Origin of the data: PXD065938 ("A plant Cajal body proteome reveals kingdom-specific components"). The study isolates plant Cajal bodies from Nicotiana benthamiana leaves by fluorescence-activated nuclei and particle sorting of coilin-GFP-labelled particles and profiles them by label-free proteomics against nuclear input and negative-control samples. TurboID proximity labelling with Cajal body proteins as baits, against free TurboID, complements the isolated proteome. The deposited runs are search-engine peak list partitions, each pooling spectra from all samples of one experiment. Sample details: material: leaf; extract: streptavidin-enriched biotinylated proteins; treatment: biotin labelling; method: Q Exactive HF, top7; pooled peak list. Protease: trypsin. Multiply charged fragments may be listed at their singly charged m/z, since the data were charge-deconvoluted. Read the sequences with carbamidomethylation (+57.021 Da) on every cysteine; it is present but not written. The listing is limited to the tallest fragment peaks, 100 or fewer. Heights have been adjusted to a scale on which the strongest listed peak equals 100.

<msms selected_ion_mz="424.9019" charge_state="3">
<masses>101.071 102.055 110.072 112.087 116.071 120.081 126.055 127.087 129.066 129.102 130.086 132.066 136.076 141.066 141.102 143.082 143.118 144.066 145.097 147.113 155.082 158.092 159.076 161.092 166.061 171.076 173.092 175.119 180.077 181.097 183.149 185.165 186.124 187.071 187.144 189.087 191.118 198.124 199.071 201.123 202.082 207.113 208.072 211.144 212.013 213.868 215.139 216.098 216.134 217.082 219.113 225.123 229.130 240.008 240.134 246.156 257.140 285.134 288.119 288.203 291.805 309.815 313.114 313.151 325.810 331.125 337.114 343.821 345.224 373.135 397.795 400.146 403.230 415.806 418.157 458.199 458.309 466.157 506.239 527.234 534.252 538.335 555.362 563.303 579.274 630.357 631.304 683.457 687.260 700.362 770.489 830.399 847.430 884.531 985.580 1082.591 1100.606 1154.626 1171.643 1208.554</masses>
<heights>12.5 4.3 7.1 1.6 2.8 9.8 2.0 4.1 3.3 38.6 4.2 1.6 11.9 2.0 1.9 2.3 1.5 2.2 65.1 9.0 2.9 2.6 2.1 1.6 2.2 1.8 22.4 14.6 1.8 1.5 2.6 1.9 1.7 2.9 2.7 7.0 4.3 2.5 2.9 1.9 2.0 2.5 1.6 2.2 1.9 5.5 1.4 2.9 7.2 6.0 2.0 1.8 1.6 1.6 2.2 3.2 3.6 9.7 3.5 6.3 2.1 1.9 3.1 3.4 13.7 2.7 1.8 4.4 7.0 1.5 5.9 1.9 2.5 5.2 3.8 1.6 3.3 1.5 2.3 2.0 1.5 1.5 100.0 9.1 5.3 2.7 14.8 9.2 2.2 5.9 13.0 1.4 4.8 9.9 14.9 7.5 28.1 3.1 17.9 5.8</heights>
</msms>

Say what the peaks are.
y1 = 175.119, y2 = 246.156, y3 = 345.224, y4 = 458.309, y5 = 555.362, y6 = 683.457, y7 = 770.489, y8 = 884.531, y9 = 985.580, y10 = 1100.606, y11 = 1171.643, b2 = 173.092, b3 = 288.119, y1-NH3 = 158.092, y2-NH3 = 229.130, y5-NH3 = 538.335, y10-H2O = 1082.591, y11-NH3 = 1154.626, b2-H2O = 155.082, a2 = 145.097, int. AD-CO = 159.076, int. PI-CO = 183.149, int. AD = 187.071, int. DT-CO = 189.087, int. SK-H2O = 198.124, int. DT-H2O = 199.071, int. NS = 202.082, int. PI = 211.144, int. TN = 216.098, int. SK = 216.134, int. DT = 217.082, int. DTN-H2O = 313.114, int. DTN = 331.125, int. DTNS = 418.157, immonium R-NH3 = 112.087

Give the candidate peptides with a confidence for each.
TADTNSKPIVAR, 0.99